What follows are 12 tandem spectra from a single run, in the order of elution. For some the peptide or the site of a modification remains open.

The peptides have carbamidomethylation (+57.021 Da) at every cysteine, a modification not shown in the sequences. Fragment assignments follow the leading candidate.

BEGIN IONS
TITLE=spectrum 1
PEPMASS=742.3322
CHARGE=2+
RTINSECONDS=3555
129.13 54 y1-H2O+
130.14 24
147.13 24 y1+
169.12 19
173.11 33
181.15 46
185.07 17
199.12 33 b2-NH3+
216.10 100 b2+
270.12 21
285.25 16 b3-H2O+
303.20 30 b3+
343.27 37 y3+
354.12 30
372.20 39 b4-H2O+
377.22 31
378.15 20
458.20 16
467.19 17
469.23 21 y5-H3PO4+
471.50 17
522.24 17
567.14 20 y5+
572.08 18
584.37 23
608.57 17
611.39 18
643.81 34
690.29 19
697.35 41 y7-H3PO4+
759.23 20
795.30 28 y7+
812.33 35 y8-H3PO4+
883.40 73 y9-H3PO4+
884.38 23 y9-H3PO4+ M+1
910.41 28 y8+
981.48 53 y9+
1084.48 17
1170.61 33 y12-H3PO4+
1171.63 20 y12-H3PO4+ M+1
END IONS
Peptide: SQSSIADNNGS(+79.97)PVK, 99%
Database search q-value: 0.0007

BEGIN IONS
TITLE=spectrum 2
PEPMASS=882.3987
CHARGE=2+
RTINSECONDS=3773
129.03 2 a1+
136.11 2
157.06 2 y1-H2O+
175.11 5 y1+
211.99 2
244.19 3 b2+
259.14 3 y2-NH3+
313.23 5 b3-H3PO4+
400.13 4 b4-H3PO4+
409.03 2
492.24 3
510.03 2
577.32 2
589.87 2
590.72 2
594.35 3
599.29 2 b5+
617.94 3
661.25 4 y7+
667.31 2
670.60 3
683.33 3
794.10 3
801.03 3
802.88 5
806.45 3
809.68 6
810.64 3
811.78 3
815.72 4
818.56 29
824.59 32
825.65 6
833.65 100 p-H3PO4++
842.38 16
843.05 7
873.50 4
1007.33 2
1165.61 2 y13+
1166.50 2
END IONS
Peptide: RSS(+79.97)STGTGSAMSGGLATR, 60%; or RSSS(+79.97)TGTGSAMSGGLATR, 10%; or RS(+79.97)SSTGTGSAMSGGLATR, 10%

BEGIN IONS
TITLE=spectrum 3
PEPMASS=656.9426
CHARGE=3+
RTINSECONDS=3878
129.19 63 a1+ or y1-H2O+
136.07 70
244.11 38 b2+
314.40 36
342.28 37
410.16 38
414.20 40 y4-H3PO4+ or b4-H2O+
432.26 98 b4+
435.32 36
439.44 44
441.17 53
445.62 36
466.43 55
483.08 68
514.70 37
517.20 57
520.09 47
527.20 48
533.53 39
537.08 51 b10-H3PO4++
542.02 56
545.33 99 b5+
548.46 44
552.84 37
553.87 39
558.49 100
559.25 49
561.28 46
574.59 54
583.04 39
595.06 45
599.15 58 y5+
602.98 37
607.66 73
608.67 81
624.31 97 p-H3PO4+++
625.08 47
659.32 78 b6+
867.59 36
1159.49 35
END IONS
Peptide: RSSTINNDS(+79.97)DSLSSPT(+79.97)K, 30%; or RSSTINNDS(+79.97)DSLSS(+79.97)PTK, 15%; or RSSTINNDSDSLSS(+79.97)PT(+79.97)K, 10%; or RSSTINNDSDS(+79.97)LSSPT(+79.97)K, 10%

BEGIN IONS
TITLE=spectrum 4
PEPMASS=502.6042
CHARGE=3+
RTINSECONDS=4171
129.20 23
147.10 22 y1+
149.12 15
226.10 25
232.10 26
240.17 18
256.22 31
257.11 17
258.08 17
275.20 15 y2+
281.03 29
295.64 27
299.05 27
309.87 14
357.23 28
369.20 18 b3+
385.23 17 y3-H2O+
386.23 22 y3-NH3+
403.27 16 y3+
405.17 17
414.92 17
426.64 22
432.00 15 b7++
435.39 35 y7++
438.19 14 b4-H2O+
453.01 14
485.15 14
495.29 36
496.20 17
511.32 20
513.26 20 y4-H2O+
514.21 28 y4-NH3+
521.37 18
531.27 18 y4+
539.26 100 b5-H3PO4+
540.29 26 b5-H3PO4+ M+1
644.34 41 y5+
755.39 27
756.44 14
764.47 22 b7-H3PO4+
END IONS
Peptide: RIVST(+79.97)PQIQQQK, 60%; or RIVS(+79.97)TPQIQQQK, 40%

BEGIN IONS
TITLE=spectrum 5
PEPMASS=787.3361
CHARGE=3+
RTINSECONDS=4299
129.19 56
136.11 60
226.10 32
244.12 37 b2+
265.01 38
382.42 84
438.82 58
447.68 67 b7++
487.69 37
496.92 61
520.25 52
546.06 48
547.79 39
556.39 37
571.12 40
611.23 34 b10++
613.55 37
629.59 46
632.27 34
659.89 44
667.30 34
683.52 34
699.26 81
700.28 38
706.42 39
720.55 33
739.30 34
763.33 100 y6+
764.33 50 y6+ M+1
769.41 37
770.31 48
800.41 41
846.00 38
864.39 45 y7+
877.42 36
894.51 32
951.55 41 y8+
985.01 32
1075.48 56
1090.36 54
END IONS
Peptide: DKDS(+79.97)NSS(+79.97)ITISTSTPSEM(+15.99)RK, 20%; or DKDS(+79.97)NS(+79.97)SITISTSTPSEM(+15.99)RK, 20%; or DKDSNS(+79.97)S(+79.97)ITISTSTPSEM(+15.99)RK, 10%

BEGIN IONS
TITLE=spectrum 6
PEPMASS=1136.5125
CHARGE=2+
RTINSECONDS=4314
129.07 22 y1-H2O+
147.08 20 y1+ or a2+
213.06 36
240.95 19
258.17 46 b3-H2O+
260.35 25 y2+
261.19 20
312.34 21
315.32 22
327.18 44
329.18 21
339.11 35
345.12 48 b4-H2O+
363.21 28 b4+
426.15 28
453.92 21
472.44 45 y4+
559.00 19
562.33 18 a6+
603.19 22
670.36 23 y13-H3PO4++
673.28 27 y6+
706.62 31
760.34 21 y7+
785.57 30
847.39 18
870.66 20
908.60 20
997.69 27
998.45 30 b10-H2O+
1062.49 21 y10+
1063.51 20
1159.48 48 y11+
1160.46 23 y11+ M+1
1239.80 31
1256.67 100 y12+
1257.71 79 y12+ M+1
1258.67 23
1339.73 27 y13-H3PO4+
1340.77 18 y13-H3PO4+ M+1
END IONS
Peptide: SSTSVQSSAT(+79.97)PPSNTSSNPDIK, 80%; or SSTSVQS(+79.97)SATPPSNTSSNPDIK, 5%; or SSTSVQSS(+79.97)ATPPSNTSSNPDIK, 5%

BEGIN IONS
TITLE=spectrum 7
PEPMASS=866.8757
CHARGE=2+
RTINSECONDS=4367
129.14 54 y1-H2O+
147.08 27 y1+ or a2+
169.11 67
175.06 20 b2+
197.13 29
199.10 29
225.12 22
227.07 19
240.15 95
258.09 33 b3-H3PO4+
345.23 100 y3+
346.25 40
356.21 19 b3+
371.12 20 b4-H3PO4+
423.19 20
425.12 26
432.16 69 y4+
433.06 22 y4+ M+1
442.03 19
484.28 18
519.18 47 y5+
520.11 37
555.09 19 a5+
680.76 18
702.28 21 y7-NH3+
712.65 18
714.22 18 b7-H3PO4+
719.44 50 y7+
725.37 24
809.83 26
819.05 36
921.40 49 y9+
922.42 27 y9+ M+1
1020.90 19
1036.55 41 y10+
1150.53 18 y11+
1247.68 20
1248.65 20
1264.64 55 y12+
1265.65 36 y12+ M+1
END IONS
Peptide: SST(+79.97)INNDSDSLSSPTK, 45%; or SS(+79.97)TINNDSDSLSSPTK, 30%; or S(+79.97)STINNDSDSLSSPTK, 20%

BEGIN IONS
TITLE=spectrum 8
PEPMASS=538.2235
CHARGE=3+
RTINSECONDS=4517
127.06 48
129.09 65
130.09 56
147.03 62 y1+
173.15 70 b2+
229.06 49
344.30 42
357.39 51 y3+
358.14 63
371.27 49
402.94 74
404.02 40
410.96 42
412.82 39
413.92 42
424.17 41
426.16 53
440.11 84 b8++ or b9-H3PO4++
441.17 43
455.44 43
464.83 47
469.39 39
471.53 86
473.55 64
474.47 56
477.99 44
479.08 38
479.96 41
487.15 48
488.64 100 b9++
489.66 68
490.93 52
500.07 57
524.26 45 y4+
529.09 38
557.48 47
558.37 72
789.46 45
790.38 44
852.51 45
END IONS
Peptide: GDNNSSHS(+79.97)PIS(+79.97)PLK, 65%; or GDNNS(+79.97)SHSPIS(+79.97)PLK, 15%; or GDNNSS(+79.97)HSPIS(+79.97)PLK, 5%

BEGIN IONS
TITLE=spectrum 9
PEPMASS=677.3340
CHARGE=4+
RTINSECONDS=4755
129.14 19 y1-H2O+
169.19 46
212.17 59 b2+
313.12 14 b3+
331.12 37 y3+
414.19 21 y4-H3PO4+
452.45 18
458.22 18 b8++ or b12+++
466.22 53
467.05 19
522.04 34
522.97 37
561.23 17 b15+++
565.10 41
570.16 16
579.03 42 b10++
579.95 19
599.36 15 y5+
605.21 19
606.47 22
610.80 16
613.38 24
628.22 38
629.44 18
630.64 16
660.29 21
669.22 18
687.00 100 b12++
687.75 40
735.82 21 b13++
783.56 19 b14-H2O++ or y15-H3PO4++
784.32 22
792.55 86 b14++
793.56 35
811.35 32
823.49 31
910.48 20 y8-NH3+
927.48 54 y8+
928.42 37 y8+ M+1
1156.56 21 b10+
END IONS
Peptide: PNTHTQHVQISEPNPVNTLST(+79.97)PSK, 90%; or PNTHTQHVQISEPNPVNTLS(+79.97)TPSK, 10%

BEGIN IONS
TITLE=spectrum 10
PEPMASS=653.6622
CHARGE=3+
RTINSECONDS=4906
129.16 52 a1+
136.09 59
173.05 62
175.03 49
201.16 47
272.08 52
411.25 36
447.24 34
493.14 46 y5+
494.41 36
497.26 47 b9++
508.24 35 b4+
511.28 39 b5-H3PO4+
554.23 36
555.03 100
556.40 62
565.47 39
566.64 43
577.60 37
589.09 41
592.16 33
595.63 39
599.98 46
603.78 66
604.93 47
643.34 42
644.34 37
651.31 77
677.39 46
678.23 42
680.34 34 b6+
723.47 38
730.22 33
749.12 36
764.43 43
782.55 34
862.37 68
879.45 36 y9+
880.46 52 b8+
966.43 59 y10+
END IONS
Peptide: RALS(+79.97)TASLISSNGQTSASK, 60%; or RALST(+79.97)ASLISSNGQTSASK, 20%; or RALSTAS(+79.97)LISSNGQTSASK, 10%

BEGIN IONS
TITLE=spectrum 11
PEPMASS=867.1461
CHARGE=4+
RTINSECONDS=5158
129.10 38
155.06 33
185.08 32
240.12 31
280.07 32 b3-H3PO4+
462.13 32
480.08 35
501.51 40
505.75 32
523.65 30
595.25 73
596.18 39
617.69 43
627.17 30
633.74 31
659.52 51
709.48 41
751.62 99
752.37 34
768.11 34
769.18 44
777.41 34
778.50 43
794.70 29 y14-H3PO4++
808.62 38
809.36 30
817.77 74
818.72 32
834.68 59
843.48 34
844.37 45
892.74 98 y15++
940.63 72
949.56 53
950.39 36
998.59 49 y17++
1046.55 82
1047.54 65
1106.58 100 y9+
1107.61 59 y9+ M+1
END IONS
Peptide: S(+79.97)LPSSSTTNTNSNVPDPST(+79.97)PSKPNLEVNHQR, 15%; or SLPSSS(+79.97)TTNTNSNVPDPST(+79.97)PSKPNLEVNHQR, 15%; or SLPS(+79.97)SSTTNTNSNVPDPST(+79.97)PSKPNLEVNHQR, 15%; or SLPSS(+79.97)STTNTNSNVPDPST(+79.97)PSKPNLEVNHQR, 10%

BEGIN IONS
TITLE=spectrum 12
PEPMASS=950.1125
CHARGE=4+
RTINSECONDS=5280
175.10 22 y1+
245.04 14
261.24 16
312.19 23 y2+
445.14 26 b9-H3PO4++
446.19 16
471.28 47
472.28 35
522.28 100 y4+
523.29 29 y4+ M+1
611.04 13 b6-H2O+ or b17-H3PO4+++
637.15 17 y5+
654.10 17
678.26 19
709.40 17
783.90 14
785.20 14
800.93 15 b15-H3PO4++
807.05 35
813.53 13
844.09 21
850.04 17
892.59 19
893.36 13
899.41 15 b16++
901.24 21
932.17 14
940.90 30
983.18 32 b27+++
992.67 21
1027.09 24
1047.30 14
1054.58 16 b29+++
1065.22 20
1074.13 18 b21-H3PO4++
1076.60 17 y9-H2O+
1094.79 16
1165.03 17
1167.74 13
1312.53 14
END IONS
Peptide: SGS(+79.97)TTDDDKGS(+79.97)DKEDVMGDGSNDDDEDNVDPLHR, 10%; or S(+79.97)GS(+79.97)TTDDDKGSDKEDVMGDGSNDDDEDNVDPLHR, 10%; or S(+79.97)GSTTDDDKGS(+79.97)DKEDVMGDGSNDDDEDNVDPLHR, 10%; or SGS(+79.97)TT(+79.97)DDDKGSDKEDVMGDGSNDDDEDNVDPLHR, 10%

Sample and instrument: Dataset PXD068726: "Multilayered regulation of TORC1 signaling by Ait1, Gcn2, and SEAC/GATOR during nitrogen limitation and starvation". The biological material was derived from Saccharomyces cerevisiae. Protease for the digest: trypsin. Instrument | Orbitrap Fusion Lumos. MS2 resolution: low (0.5 m/z tolerance).